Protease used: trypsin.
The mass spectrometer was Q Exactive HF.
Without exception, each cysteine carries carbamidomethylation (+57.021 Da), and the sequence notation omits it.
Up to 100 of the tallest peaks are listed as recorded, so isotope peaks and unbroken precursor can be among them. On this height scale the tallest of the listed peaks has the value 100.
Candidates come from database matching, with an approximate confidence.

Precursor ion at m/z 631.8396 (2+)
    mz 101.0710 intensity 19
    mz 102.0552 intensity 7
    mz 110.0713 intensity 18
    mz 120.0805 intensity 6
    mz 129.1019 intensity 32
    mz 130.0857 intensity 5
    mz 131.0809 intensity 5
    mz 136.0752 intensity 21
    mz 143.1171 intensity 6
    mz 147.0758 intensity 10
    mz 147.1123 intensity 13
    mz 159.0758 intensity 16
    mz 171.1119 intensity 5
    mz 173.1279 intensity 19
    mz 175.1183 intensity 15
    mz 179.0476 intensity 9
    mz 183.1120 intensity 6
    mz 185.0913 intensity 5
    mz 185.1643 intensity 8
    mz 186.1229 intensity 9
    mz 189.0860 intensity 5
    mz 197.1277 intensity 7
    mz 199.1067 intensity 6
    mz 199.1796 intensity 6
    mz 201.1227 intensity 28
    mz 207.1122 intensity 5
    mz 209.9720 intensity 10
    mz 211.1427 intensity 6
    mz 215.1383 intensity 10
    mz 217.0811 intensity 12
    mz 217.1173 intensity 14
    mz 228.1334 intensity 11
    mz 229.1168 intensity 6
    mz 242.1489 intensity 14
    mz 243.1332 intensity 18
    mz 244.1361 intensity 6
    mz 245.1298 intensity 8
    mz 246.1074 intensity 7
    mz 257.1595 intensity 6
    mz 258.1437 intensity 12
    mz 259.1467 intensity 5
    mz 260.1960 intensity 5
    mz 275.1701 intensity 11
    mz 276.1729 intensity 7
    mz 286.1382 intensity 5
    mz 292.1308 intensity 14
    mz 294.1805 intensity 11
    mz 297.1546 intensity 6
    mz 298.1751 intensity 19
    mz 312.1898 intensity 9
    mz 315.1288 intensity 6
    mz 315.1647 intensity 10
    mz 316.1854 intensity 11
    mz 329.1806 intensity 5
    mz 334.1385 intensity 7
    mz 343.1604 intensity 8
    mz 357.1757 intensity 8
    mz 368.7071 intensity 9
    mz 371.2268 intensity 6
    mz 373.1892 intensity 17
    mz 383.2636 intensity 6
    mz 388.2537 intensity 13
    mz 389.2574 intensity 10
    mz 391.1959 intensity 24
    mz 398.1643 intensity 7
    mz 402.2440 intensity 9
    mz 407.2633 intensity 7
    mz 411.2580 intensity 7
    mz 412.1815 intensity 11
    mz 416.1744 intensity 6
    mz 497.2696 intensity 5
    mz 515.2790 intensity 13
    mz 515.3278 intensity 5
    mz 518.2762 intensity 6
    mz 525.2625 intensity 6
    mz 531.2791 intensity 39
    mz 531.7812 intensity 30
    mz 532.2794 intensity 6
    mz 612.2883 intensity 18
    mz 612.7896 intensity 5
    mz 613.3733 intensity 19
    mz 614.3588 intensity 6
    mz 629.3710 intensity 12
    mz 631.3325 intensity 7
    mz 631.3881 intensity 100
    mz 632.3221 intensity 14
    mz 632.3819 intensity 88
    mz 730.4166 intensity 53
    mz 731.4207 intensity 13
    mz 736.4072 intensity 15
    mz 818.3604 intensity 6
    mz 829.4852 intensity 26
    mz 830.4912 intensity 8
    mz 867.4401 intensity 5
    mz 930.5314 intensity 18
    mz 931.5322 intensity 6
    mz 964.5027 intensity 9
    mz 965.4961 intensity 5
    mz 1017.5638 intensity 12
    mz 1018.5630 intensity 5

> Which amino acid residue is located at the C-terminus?
R, that is, arginine.

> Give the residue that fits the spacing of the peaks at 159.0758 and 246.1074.
That is a gap of 87.0316, so it matches serine (S) (residue mass 87.0320).

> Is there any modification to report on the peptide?
No, none to report.

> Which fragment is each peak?
y1+ 175.1183
y3+ 402.2440
y4+ 515.3278
y5+ 629.3710
y6+ 730.4166
y7+ 829.4852
y8+ 930.5314
y9+ 1017.5638
b2+ 159.0758
b3+ 246.1074
b4-H2O+ 315.1288
b5-H2O+ 416.1744
a2+ 131.0809
y6+ isotope 731.4207
y7+ isotope 830.4912
y8+ isotope 931.5322
y9+ isotope 1018.5630

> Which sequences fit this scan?
TGSSTVTNIINR (99%)

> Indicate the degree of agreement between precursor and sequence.
The calculated m/z is 631.8386, so the error is +1.6 ppm.

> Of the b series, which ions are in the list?
b2 and b3.

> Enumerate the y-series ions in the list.
y1, y3, y4, y5, y6, y7, y8 and y9.

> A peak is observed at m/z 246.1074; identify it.
m/z 246.1074 corresponds to b3+, i.e. the first 3 residues (TGS), charge 1+.